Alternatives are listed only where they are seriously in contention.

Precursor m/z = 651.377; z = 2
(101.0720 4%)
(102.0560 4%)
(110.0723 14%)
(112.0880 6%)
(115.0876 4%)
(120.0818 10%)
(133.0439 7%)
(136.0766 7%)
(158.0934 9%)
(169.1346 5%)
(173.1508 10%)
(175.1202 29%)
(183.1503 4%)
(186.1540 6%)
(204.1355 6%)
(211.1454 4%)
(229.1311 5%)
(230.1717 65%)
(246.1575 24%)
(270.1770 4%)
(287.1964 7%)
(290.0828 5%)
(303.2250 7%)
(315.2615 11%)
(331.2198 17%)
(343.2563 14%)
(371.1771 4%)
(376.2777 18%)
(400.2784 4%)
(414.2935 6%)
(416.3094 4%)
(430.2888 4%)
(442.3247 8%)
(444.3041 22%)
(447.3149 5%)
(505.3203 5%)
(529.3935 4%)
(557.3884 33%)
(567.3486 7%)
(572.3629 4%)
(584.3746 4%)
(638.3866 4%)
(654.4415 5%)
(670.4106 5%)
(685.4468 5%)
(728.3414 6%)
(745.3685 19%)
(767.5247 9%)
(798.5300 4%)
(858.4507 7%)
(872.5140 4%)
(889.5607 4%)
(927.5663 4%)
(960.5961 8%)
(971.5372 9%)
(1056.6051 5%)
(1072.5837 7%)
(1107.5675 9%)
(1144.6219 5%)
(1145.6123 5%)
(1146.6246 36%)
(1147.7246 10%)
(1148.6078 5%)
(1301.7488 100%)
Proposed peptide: (+229.16)-TLLPLC(+57.02)EAR (high)
Modifications: a TMT 6/10/11-plex tag on the N-terminus and carbamidomethylation on C6 | Formula: C54[13C]4H101N14[15N]O16S | Calculated mass: 1300.7376 Da | Species: Cupriavidus necator | Measured neutral mass: 1300.739 Da | Stretches of unproven order: none
Peak labels: imm E (102.0560), imm R-NH3 (112.0880), imm C(cam) (133.0439), y1-NH3+ (158.0934), y1+ (175.1202), y2-NH3+ (229.1311), whole tag (230.1717), y2+ (246.1575), a1+ (303.2250), b1+ (331.2198), int PLC(+57.02) (371.1771), a2+ (416.3094), b2+ (444.3041), a3+ (529.3935), b3+ (557.3884), b4+ (654.4415), y6-NH3+ (728.3414), y6+ (745.3685), b5+ (767.5247), y7+ (858.4507), b6+ (927.5663), y8+ (971.5372), b7+ (1056.6051), p+ (1301.7488)

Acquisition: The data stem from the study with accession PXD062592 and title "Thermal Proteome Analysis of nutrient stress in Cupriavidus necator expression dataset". The sample comes from Cupriavidus necator H16. Experimental condition: strain: H16; material: cells. The digest was prepared with trypsin. Spectra from Q Exactive. Peaks come from MaxQuant's processed lists, in which most multiply charged fragments are given as 1+.